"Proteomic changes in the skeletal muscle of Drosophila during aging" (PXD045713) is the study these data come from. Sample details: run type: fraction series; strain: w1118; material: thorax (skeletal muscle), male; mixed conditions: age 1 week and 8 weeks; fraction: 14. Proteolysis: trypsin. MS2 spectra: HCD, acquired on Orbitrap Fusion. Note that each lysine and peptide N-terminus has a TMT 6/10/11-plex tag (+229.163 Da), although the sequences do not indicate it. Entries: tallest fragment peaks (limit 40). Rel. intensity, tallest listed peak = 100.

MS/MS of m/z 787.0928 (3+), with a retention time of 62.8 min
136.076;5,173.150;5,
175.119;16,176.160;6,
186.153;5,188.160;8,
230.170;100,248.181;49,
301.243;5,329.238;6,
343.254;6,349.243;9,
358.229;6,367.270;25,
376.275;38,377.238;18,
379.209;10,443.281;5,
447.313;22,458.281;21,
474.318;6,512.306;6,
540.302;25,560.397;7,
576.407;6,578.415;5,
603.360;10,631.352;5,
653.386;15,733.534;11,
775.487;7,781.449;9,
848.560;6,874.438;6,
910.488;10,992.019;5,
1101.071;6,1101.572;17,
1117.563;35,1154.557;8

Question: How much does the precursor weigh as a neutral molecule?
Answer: 2358.257 Da, calculated as (m/z − 1.00728) × 3.

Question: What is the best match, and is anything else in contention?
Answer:
  FYIQEEDEEVDKK	0.99

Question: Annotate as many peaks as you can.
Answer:
Imm-Y	136.076
whole tag	230.170
a1	349.243
y2++	367.270
y1	376.275
b1	377.238
y4++	474.318
a2	512.306
b2	540.302
y6++	603.360
b3	653.386
y2	733.534
b4	781.449
y3	848.560
b5	910.488
y12++	992.019
b7	1154.557

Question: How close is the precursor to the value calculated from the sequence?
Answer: The calculated value is m/z 787.0927, and the resulting error is +0.1 ppm.